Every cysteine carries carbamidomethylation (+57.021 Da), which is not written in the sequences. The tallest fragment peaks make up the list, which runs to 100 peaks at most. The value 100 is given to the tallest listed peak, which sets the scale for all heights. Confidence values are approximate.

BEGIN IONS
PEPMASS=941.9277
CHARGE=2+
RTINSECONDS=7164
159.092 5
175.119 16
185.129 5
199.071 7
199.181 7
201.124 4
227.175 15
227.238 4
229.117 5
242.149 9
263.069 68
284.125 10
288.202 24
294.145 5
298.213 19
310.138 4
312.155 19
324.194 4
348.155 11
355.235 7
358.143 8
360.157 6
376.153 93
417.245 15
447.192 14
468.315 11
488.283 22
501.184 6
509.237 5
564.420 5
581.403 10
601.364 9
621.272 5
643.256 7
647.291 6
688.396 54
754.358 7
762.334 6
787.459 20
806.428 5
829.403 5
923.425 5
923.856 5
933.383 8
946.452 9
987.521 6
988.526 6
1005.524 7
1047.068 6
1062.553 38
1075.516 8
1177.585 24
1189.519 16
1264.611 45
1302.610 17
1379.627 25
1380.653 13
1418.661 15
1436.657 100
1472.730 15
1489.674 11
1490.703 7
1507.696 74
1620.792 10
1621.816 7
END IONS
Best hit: M(ox)DLAGDSDGW(diox)VSLAELR
How sure: 0.90
Close rivals: none in contention
Monoisotopic mass: 1881.8415 Da | Precursor error: -0.3 ppm | Intensity explained: 74% | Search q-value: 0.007 | Residues whose order the peaks leave open: M1-D2
Fragment annotation:
159.092  immonium W
175.119  y(1)
185.129  int LA
199.071  b(2)-CH4SO
201.124  int SL
229.117  int DL
242.149  int LAG
263.069  b(2)
288.202  y(2)
312.155  b(3)-CH4SO
348.155  a(3)
358.143  b(3)-H2O
376.153  b(3)
417.245  y(3)
447.192  b(4)
488.283  y(4)
601.364  y(5)
688.396  y(6)
754.358  y(14)++
787.459  y(7)
987.521  y(8)-H2O
988.526  y(8)-H2O M+1
1005.524  y(8)
1062.553  y(9)
1177.585  y(10)
1264.611  y(11)
1379.627  y(12)
1418.661  y(13)-H2O
1436.657  y(13)
1489.674  y(14)-H2O
1507.696  y(14)
1620.792  y(15)

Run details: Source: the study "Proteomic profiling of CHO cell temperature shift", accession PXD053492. The sample comes from Cricetulus griseus. Cells were lysed in RIPA buffer with sonication, then digested with trypsin by semi-automated SP3. Peptides were separated by nano C18 reversed-phase LC with a 150 min gradient and analysed by Orbitrap DDA (top 20 HCD) in positive mode. Sample conditions: strain: CHO-K1 (monoclonal antibody producing); material: cells; medium: SFM-II; treatment: temperature shift to 31 °C. enzyme=trypsin. Fragmentation was carried out by HCD, with Orbitrap Eclipse as the instrument.